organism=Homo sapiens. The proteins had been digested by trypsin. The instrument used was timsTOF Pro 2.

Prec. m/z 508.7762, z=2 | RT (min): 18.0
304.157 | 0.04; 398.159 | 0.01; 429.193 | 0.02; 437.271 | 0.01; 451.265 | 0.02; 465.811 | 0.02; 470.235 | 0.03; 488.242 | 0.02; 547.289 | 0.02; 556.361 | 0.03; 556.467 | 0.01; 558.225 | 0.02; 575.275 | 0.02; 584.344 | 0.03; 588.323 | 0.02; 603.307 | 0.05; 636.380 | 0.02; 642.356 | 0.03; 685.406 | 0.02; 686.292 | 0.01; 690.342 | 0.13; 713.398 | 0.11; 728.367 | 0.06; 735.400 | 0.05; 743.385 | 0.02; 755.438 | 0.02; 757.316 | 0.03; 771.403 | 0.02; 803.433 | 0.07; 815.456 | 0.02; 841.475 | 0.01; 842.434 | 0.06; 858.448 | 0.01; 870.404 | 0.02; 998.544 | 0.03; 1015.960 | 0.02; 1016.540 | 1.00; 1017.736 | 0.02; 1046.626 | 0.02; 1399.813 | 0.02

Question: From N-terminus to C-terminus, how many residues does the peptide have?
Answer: Residue count: 9.

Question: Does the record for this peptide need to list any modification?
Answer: No, none to report.

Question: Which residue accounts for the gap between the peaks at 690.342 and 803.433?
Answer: The peaks are 113.091 apart, matching leucine or isoleucine (L/I) with residue mass 113.084.

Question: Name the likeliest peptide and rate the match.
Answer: GRLSGIEER
Confidence in the match: confident, 99%

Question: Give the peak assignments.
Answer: y2 at 304.157 | b6 at 584.344 | y5 at 603.307 | y6 at 690.342 | b7 at 713.398 | y7 at 803.433 | b8 at 842.434 | precursor at 1016.540

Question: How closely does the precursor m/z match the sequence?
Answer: Expected m/z 508.7778; deviation -3.2 ppm.